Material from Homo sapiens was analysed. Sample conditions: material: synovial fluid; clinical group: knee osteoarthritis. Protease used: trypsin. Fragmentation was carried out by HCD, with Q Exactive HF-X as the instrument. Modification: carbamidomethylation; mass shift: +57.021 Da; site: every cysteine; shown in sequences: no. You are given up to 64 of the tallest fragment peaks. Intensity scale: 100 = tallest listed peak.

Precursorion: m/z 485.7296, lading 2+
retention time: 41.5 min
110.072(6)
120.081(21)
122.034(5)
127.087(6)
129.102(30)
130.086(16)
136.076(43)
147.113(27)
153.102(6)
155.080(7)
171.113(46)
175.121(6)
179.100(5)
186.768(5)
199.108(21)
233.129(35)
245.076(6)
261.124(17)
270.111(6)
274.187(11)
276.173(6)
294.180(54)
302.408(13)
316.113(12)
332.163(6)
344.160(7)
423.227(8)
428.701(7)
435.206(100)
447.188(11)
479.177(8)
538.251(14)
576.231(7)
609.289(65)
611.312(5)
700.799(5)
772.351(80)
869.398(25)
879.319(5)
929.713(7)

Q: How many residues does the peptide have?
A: Residue count: 8.

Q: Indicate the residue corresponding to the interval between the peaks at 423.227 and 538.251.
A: Difference 115.024, in line with aspartate (D) (residue mass 115.027).

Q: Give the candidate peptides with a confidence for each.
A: TPYADEFK - 99%

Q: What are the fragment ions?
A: 120.081 [immonium F], 129.102 [y1-H2O], 130.086 [y1-NH3], 136.076 [immonium Y], 147.113 [y1], 171.113 [a2], 199.108 [b2], 233.129 [internal PY-CO], 245.076 [internal DE], 261.124 [internal PY], 276.173 [y2-H2O], 294.180 [y2], 316.113 [internal ADE], 344.160 [b3-H2O], 423.227 [y3], 435.206 [y7^2], 447.188 [internal PYAD], 479.177 [internal YADE], 538.251 [y4], 576.231 [internal PYADE], 609.289 [y5], 772.351 [y6], 869.398 [y7]

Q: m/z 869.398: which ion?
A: m/z 869.398 is y7: the last 7 residues (PYADEFK), charge 1+.

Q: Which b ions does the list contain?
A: b2.

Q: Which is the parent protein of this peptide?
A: Apolipoprotein A-IV (APOA4, P06727), residues 202 to 209.

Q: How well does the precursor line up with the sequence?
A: m/z calculated: 485.7295. Resulting error: +0.3 ppm.